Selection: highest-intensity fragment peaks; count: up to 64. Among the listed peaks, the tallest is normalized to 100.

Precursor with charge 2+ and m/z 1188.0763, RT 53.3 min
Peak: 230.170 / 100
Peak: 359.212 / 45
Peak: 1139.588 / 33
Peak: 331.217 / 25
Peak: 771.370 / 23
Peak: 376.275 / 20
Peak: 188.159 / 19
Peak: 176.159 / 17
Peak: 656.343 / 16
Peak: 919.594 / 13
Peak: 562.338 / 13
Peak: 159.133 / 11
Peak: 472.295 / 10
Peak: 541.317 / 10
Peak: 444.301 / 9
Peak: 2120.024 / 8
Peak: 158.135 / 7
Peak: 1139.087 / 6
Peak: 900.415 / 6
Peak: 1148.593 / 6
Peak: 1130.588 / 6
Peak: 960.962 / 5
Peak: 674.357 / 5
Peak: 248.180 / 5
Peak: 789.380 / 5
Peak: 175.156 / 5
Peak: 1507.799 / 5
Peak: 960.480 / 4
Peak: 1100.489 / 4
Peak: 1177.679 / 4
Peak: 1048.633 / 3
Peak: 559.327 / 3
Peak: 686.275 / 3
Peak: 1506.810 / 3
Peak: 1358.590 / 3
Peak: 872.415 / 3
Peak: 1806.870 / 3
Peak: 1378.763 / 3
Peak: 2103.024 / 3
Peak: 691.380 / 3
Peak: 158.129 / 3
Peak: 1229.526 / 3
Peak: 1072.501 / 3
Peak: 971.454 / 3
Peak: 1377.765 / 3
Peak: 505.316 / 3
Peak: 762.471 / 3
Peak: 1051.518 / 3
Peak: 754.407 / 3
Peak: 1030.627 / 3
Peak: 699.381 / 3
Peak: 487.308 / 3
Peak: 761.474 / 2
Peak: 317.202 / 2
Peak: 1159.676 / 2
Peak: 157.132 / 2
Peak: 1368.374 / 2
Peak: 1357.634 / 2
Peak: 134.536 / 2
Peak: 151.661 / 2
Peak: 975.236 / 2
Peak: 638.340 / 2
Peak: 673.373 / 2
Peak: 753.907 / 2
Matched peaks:
m/z 376.275: y1
m/z 505.316: y2
m/z 562.338: y3
m/z 919.594: y4
m/z 1048.633: y5
m/z 1177.679: y6
m/z 1377.765: y8
m/z 1506.810: y9
m/z 753.907: y9++
m/z 359.212: b1
m/z 472.295: b2
m/z 487.308: y2-H2O
m/z 1030.627: y5-H2O
m/z 1159.676: y6-H2O
m/z 541.317: b3-H3PO4
m/z 656.343: b4-H3PO4
m/z 771.370: b5-H3PO4
m/z 900.415: b6-H3PO4
m/z 971.454: b7-H3PO4
m/z 1100.489: b8-H3PO4
m/z 1229.526: b9-H3PO4
m/z 331.217: a1
m/z 444.301: a2
m/z 1139.087: precursor-H3PO4++
m/z 673.373: int EEK(tmt)G
m/z 230.170: tag ion
m/z 754.407: y9++ isotope
m/z 1378.763: y8 isotope
Suggested sequence: (tmt)-EIS(ph)DDEAEEEK(tmt)GEK(tmt)
Match confidence: 99%
Modified residues: a TMT 6/10/11-plex tag on the N-terminus, phosphorylation on S3, a TMT 6/10/11-plex tag on K11 and a TMT 6/10/11-plex tag on K14 | Chemical formula: C88[13C]12H163N19[15N]3O41P | Mass error: -0.7 ppm | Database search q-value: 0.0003 | Residues the ladder does not order: S3-D5, A7-E8

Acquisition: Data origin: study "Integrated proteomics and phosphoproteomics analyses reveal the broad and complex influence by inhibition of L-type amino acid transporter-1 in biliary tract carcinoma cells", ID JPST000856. Origin (species): Homo sapiens. Recorded for this sample: strain: KKU-100; material: biliary tract cancer cells; extract: IMAC phosphopeptide enrichment. Proteolytic enzyme: trypsin. Instrument | Q Exactive.